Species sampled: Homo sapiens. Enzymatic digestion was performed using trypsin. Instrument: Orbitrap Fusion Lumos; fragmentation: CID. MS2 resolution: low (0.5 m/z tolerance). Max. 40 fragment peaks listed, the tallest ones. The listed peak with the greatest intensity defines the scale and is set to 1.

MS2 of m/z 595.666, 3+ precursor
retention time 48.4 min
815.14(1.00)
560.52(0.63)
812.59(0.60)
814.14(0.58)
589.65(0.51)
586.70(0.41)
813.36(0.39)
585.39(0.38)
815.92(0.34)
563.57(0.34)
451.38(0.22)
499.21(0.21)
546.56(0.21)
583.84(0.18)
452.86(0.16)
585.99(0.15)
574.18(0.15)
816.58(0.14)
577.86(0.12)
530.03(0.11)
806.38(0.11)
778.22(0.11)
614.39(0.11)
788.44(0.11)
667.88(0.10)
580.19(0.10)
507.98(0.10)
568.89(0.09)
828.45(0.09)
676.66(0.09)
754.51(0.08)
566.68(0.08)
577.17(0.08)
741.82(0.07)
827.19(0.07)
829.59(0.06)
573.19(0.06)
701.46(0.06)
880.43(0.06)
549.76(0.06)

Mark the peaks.
451.38 y1 +K[TMTpro]
614.39 y2 +Y
701.46 y3 +S
788.44 y4 +S
507.98 y6^2+ +PE
586.70 b7^2+
667.88 b8^2+ +Y
754.51 b3-NH3

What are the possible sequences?
- [TMTpro]-RFYPESSYK[TMTpro] (confidence 0.99)

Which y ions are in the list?
y1, y2, y3, y4 and y6.

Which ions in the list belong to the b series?
b7 and b8.